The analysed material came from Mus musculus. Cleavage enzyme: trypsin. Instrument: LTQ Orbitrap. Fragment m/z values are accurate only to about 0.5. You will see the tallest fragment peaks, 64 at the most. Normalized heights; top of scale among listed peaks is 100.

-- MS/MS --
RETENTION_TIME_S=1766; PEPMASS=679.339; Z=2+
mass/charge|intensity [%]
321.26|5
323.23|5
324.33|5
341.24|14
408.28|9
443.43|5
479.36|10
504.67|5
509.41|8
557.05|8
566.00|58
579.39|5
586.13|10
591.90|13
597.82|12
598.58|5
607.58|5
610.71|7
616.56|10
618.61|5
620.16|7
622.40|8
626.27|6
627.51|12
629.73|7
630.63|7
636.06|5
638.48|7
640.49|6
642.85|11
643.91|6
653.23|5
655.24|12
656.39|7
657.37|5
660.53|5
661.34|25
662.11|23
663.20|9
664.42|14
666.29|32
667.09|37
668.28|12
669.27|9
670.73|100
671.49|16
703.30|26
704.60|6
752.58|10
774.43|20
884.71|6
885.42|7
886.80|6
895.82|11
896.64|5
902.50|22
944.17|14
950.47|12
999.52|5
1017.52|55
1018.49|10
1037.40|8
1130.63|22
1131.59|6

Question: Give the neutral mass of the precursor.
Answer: Neutral mass: 1356.663 Da; formula: (m/z − 1.00728) × 2.

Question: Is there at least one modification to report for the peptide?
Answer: Nope.

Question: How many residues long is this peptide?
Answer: 13 residues long.

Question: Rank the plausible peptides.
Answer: NLLDQASHASSSK (almost certain)

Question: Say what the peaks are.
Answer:
321.26	y3
323.23	b3-H2O
324.33	b3-NH3
341.24	b3
408.28	y4
479.36	y5
509.41	y10^2+
566.00	y11^2+
622.40	y12^2+
638.48	b6-NH3
655.24	b6
656.39	b6 13C
670.73	prec-H2O^2+
703.30	y7
774.43	y8
885.42	y9-NH3
902.50	y9
950.47	b9
999.52	y10-H2O
1017.52	y10
1018.49	y10 13C
1130.63	y11
1131.59	y11 13C